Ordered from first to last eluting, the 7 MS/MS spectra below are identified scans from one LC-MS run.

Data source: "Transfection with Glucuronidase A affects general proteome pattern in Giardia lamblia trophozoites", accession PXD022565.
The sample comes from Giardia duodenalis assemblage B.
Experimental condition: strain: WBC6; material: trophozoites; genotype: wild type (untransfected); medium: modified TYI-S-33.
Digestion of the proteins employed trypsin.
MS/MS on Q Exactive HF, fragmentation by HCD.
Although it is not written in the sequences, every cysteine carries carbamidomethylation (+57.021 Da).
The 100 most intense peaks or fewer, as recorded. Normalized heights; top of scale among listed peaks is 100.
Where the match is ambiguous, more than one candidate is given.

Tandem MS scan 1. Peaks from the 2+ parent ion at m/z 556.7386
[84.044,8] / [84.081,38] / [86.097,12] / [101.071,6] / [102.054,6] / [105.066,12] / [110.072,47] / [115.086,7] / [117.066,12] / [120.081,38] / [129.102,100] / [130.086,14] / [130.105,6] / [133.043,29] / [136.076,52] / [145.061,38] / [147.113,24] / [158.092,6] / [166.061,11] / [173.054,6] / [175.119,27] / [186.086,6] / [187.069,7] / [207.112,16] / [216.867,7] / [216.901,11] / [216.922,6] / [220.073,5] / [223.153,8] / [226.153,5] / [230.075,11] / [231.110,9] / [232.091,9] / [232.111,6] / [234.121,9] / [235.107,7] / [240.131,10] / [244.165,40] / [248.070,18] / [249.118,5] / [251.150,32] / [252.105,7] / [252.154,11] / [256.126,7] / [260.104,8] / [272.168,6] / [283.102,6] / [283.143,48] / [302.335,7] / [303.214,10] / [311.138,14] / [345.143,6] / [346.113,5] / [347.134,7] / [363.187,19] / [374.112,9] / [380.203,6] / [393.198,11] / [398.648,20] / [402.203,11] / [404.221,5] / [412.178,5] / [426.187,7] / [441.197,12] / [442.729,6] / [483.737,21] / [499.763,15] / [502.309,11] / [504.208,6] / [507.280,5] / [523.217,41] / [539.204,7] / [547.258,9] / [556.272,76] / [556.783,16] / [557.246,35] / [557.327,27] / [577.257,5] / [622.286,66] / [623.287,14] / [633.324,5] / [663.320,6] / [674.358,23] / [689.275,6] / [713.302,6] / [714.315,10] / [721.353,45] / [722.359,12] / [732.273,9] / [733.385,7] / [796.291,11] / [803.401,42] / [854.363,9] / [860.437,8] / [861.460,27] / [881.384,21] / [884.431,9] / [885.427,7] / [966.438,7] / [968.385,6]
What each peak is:
y1 +K: 147.113
y3 +SE: 363.187
y4 +C: 523.217
y5 +V: 622.286
y6 +V: 721.353
y7 +C: 881.384
y7^2+: 441.197
b2 +SG: 145.061
b3 +S: 232.091
y1-H2O: 129.102
y1-NH3: 130.086
b4-H2O: 374.112
b7-H2O: 732.273
a2: 117.066
imm. E-H2O: 84.044
imm. K-NH3: 84.081
imm. E: 102.054
imm. C(cam): 133.043
y1-H2O isotope: 130.105
y5 isotope: 623.287
y6 isotope: 722.359
Possible identities:
1) SGSCVVCSEK, 0.99
Intensity explained: 33%; Backbone bonds with an ion: 7 of 9; Measured neutral mass: 1111.463 Da; Stretches of unproven order: S1-G2, S8-E9

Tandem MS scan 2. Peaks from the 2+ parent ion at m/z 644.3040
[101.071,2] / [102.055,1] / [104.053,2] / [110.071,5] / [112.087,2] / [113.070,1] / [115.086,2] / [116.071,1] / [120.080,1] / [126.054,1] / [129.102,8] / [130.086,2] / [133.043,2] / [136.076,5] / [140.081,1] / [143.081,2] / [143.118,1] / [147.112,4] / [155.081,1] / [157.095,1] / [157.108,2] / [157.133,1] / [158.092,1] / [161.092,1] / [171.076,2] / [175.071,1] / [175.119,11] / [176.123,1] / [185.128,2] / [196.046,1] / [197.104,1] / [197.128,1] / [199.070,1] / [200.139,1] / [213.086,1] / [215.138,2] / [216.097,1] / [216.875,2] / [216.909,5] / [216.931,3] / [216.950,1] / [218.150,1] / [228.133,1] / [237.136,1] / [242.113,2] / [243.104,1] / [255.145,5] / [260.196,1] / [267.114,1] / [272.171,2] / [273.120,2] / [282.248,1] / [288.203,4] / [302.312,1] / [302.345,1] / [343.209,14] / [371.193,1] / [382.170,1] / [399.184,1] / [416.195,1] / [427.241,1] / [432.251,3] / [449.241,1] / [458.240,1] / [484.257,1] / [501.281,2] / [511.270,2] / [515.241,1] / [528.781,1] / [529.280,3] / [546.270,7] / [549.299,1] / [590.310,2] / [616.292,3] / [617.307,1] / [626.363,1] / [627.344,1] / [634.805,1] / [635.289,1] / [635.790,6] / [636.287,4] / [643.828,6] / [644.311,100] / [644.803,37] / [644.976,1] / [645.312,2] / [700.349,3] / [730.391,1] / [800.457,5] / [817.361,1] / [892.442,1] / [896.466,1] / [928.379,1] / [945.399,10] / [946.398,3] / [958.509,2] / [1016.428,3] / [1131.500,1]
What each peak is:
y1 +R: 175.119
y2 +P: 272.171
y3 +A: 343.209
y4 +D: 458.240
y8: 817.361
y11 +GWA: 1131.500
b9: 945.399
b10 +A: 1016.428
y1-H2O: 157.108
y1-NH3: 158.092
y2-NH3: 255.145
b2-NH3: 197.104
b9-NH3: 928.379
parent-NH3^2+: 635.790
imm. R-NH3: 112.087
imm. C(cam): 133.043
y1 isotope: 176.123
parent-NH3^2+ isotope: 636.287
b9 isotope: 946.398
Possible identities:
1) RGWAGAACDAPR, 0.99
Intensity explained: 20%; Backbone bonds with an ion: 6 of 11; Measured neutral mass: 1286.593 Da; Stretches of unproven order: G2-A4, G5-C8

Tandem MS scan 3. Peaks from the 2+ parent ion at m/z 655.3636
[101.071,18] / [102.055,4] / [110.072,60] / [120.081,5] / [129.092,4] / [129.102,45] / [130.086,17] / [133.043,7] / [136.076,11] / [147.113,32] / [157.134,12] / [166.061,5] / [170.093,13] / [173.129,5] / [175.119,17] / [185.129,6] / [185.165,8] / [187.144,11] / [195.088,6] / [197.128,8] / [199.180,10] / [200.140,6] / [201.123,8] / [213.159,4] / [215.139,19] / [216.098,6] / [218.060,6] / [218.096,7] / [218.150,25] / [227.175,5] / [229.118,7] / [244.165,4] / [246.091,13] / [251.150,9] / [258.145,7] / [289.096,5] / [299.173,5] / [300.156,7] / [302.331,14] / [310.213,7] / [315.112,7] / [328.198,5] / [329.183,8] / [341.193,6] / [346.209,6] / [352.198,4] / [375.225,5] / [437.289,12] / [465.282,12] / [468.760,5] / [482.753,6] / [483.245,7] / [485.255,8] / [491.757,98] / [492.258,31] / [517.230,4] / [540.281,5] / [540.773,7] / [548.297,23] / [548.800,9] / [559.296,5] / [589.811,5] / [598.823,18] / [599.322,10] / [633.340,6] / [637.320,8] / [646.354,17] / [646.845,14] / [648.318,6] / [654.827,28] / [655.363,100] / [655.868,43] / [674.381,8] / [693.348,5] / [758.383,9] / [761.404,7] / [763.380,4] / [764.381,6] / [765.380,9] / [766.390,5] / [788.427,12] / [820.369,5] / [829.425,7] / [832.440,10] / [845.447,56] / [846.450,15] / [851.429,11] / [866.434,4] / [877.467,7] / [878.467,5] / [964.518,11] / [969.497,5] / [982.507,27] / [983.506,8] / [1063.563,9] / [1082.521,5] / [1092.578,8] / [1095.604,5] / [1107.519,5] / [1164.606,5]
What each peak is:
y1 +K: 147.113
y2 +A: 218.150
y3 +Q: 346.209
y7: 674.381
y8 +N: 788.427
y9 +G: 845.447
y10 +H: 982.507
y10^2+: 491.757
y11^2+ +I: 548.297
y12^2+ +T: 598.823
b2 +IT: 215.139
b4 +IH: 465.282
b9: 851.429
b10 +L: 964.518
b11 +Q: 1092.578
y1-H2O: 129.102
y1-NH3: 130.086
y2-H2O: 200.140
y2-NH3: 201.123
y3-H2O: 328.198
y3-NH3: 329.183
y10-H2O^2+: 482.753
y10-NH3^2+: 483.245
y12-H2O^2+: 589.811
b2-H2O: 197.128
b3-H2O: 310.213
a2: 187.144
a4: 437.289
parent-H2O^2+: 646.354
parent-NH3^2+: 646.845
parent^2+: 655.363
int HG: 195.088
int GTG: 216.098
int IH: 251.150
int GLQ: 299.173
int TIH: 352.198
imm. Q: 101.071
imm. H: 110.072
y10^2+ isotope: 492.258
y11^2+ isotope: 548.800
y12^2+ isotope: 599.322
parent^2+ isotope: 655.868
y9 isotope: 846.450
y10 isotope: 983.506
Possible identities:
1) ITIHGNGTGLQAK, 0.99
Intensity explained: 68%; Backbone bonds with an ion: 10 of 12; Measured neutral mass: 1308.713 Da; Stretches of unproven order: G7-G9

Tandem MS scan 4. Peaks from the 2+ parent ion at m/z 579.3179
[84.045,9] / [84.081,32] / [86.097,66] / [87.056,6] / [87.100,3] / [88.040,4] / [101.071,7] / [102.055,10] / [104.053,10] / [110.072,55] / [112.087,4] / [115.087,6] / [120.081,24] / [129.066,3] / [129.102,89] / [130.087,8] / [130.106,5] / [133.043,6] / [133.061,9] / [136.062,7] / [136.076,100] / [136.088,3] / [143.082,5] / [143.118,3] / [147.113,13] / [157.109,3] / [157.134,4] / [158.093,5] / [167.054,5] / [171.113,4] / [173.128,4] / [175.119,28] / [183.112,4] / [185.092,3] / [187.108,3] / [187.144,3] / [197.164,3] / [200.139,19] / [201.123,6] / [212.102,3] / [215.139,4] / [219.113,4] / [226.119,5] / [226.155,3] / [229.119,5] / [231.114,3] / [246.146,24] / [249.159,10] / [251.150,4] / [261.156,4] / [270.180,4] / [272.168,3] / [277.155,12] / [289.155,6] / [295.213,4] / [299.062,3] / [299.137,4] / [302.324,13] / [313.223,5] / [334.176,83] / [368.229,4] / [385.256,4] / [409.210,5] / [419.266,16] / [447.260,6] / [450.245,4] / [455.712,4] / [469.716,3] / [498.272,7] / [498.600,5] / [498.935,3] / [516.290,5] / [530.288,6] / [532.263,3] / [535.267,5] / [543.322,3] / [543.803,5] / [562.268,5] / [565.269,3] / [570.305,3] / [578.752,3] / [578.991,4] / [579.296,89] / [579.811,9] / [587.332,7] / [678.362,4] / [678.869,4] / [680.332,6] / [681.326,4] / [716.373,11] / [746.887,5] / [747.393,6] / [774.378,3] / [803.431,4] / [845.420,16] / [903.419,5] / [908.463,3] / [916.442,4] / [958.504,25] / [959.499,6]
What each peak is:
y1 +R: 175.119
y3 +PI: 385.256
y4 +M: 516.290
y5 +A: 587.332
y6 +E: 716.373
y7 +E: 845.420
y8 +L: 958.504
y9^2+ +K: 543.803
b2 +AK: 200.139
b3 +L: 313.223
y1-H2O: 157.109
y1-NH3: 158.093
y3-NH3: 368.229
b2-NH3: 183.112
b3-H2O: 295.213
b5-H2O^2+: 277.155
imm. E-H2O: 84.045
imm. K-NH3: 84.081
imm. L/I: 86.097
imm. E: 102.055
imm. M: 104.053
imm. R-NH3: 112.087
imm. L/I isotope: 87.100
y8 isotope: 959.499
Possible identities:
1) AKLEEAMPIR, 0.90
Intensity explained: 27%; Backbone bonds with an ion: 8 of 9; Protein's organism: Giardia duodenalis; Measured neutral mass: 1156.621 Da; Stretches of unproven order: P8-I9

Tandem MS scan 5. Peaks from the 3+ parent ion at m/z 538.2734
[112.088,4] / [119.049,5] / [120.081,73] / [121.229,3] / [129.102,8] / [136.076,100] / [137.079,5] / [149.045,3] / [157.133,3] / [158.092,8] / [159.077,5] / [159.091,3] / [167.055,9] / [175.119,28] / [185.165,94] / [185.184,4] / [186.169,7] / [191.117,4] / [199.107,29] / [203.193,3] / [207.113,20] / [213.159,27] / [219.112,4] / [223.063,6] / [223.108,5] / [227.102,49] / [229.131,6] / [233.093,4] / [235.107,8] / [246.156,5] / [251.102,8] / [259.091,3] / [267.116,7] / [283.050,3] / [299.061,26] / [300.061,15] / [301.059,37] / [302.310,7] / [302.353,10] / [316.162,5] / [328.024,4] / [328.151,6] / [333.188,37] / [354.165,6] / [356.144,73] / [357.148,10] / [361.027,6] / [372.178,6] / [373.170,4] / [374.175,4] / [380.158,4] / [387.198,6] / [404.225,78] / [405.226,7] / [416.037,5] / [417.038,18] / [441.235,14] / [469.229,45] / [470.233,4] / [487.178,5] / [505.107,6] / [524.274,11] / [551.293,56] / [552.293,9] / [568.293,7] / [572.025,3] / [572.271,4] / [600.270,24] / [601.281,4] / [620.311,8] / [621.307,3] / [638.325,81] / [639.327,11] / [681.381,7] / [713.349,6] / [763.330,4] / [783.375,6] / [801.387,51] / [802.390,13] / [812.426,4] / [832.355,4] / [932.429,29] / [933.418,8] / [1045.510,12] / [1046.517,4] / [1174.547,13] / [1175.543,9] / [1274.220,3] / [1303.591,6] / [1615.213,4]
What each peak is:
y1 +R: 175.119
y2 +A: 246.156
y3 +S: 333.188
y4 +A: 404.225
y5 +F: 551.293
y6 +S: 638.325
y7 +Y: 801.387
y8 +M: 932.429
y9 +I: 1045.510
y10 +E: 1174.547
y11 +E: 1303.591
b2 +IV: 213.159
b5 +PEE: 568.293
b6 +I: 681.381
b7 +M: 812.426
y1-NH3: 158.092
y2-NH3: 229.131
y3-NH3: 316.162
y4-NH3: 387.198
y6-H2O: 620.311
y7-H2O: 783.375
a2: 185.165
int AS: 159.077
int FA-CO: 191.117
int PE-CO: 199.107
int SF-CO: 207.113
int FA: 219.112
int YS-CO: 223.108
int PE: 227.102
int YS-H2O: 233.093
int SF: 235.107
int YS: 251.102
int EE: 259.091
int EEI-H2O: 354.165
int PEE: 356.144
int EEI: 372.178
int EIM: 374.175
int PEEI: 469.229
int PEEIM: 600.270
int PEEIMY: 763.330
imm. R-NH3: 112.088
imm. F: 120.081
imm. Y: 136.076
imm. Y isotope: 137.079
a2 isotope: 186.169
int PEE isotope: 357.148
y4 isotope: 405.226
int PEEI isotope: 470.233
y5 isotope: 552.293
y6 isotope: 639.327
y7 isotope: 802.390
y9 isotope: 1046.517
y10 isotope: 1175.543
Possible identities:
1) IVPEEIMYSFASAR, 0.99
Intensity explained: 80%; Backbone bonds with an ion: 12 of 13; Measured neutral mass: 1611.798 Da; Stretches of unproven order: I1-V2

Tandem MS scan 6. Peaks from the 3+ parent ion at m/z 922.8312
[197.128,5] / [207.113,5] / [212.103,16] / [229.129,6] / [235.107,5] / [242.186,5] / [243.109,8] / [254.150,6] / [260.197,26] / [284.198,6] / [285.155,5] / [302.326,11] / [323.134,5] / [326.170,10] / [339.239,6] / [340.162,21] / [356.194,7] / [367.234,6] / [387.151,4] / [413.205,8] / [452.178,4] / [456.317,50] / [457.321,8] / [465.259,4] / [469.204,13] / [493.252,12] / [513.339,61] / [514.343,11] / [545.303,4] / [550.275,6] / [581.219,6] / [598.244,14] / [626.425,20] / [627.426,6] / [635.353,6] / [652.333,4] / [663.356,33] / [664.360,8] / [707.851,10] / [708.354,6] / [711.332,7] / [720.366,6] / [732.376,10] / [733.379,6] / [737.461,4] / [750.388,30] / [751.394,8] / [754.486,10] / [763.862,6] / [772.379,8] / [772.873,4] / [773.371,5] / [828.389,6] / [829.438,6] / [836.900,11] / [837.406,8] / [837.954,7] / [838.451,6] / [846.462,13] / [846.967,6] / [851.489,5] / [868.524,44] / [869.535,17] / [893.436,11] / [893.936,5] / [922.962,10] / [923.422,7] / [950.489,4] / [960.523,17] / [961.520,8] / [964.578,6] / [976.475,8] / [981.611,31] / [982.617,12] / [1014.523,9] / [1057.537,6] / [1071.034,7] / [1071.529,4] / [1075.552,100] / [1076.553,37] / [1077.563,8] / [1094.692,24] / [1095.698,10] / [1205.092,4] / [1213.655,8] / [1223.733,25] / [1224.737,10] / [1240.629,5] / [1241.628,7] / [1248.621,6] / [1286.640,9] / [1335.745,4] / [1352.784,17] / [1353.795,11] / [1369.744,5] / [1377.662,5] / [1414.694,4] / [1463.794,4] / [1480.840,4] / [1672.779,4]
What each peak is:
y2 +LK: 260.197
y4 +PV: 456.317
y5 +G: 513.339
y6 +L: 626.425
y7 +Q: 754.486
y8 +N: 868.524
y9 +L: 981.611
y10 +L: 1094.692
y11 +E: 1223.733
y12 +E: 1352.784
y13 +Q: 1480.840
y15^2+ +PN: 846.462
b3 +VGQ: 285.155
b4 +A: 356.194
b5 +H: 493.252
b6 +G: 550.275
b7 +I: 663.356
b8 +S: 750.388
b10 +PL: 960.523
b11 +D: 1075.552
b13 +PN: 1286.640
b14 +Q: 1414.694
b14^2+: 707.851
b15^2+ +E: 772.379
b16 +E: 1672.779
b16^2+: 836.900
b17^2+ +L: 893.436
b20^2+ +LNQ: 1071.034
y2-H2O: 242.186
y7-NH3: 737.461
y8-NH3: 851.489
y9-NH3: 964.578
y12-NH3: 1335.745
y13-NH3: 1463.794
y15-NH3^2+: 837.954
b8-H2O: 732.376
b9-H2O: 829.438
b11-H2O: 1057.537
b15-NH3^2+: 763.862
b16-NH3^2+: 828.389
a5: 465.259
int PV: 197.128
int PN: 212.103
int NQ: 243.109
int GPV: 254.150
int PLD: 326.170
int PNQ: 340.162
int LGPV: 367.234
int QEE: 387.151
int SPLD: 413.205
int PNQE: 469.204
int PNQEE: 598.244
int PNQEEL: 711.332
y4 isotope: 457.321
y5 isotope: 514.343
y6 isotope: 627.426
b7 isotope: 664.360
b14^2+ isotope: 708.354
b8-H2O isotope: 733.379
b8 isotope: 751.394
b16^2+ isotope: 837.406
y15-NH3^2+ isotope: 838.451
y15^2+ isotope: 846.967
y8 isotope: 869.535
b17^2+ isotope: 893.936
b10 isotope: 961.520
y9 isotope: 982.617
b20^2+ isotope: 1071.529
b11 isotope: 1076.553
b11 2nd isotope: 1077.563
y10 isotope: 1095.698
y11 isotope: 1224.737
y12 isotope: 1353.795
Possible identities:
1) VGQAHGISPLDPNQEELLNQLGPVLK, 0.99
Intensity explained: 86%; Backbone bonds with an ion: 19 of 25; Protein's organism: Giardia duodenalis; Measured neutral mass: 2765.472 Da; Stretches of unproven order: V1-Q3, P9-L10, P12-N13, P23-V24, L25-K26

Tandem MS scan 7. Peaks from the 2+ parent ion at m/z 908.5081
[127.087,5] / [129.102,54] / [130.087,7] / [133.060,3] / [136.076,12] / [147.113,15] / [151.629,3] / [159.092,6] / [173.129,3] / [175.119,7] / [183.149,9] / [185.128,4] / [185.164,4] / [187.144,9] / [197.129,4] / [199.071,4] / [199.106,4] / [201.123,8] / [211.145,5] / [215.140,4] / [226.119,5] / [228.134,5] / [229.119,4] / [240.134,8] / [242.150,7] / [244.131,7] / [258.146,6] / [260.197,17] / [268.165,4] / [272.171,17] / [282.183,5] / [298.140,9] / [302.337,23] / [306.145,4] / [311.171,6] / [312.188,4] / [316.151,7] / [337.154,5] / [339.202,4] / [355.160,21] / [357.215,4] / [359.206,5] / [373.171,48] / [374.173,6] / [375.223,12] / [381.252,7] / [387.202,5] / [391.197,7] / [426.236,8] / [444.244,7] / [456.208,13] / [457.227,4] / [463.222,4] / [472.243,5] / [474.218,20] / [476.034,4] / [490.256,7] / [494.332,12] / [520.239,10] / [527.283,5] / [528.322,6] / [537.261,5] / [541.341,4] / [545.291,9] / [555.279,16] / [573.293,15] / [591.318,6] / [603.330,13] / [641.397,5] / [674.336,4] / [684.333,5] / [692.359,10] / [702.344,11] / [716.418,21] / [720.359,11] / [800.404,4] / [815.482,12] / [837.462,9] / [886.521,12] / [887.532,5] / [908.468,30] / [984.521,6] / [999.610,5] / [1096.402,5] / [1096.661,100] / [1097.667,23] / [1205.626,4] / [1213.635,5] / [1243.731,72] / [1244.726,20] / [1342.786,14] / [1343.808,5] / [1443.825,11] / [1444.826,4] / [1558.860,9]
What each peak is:
y1 +K: 147.113
y2 +L: 260.197
y3 +D: 375.223
y4 +D: 490.256
y5 +I: 603.330
y6 +L: 716.418
y7 +V: 815.482
y8 +A: 886.521
y9 +I: 999.610
y10 +P: 1096.661
y11 +F: 1243.731
y12 +V: 1342.786
y13 +T: 1443.825
y14 +D: 1558.860
b2 +[Acetyl]-SK: 258.146
b3 +D: 373.171
b4 +T: 474.218
b5 +V: 573.293
b6 +F: 720.359
y1-H2O: 129.102
y1-NH3: 130.087
y3-H2O: 357.215
y4-H2O: 472.243
b2-H2O: 240.134
b3-H2O: 355.160
b4-H2O: 456.208
b5-H2O: 555.279
b6-H2O: 702.344
a5: 545.291
a6: 692.359
int TV-CO: 173.129
int PI-CO: 183.149
int IA: 185.128
int TV: 201.123
int PI: 211.145
int ID: 229.119
int KD: 244.131
int PIA: 282.183
int DTV-H2O: 298.140
int DTV: 316.151
int PIAV: 381.252
int KDTV: 444.244
int LIDD: 457.227
int PIAVL: 494.332
b3 isotope: 374.173
y8 isotope: 887.532
y10 isotope: 1097.667
y11 isotope: 1244.726
y13 isotope: 1444.826
Possible identities:
1) [Acetyl]-SKDTVFPIAVLIDDLK, 0.98
Intensity explained: 71%; Backbone bonds with an ion: 14 of 15; Protein's organism: Giardia duodenalis; Measured neutral mass: 1815.002 Da; Stretches of unproven order: S1-K2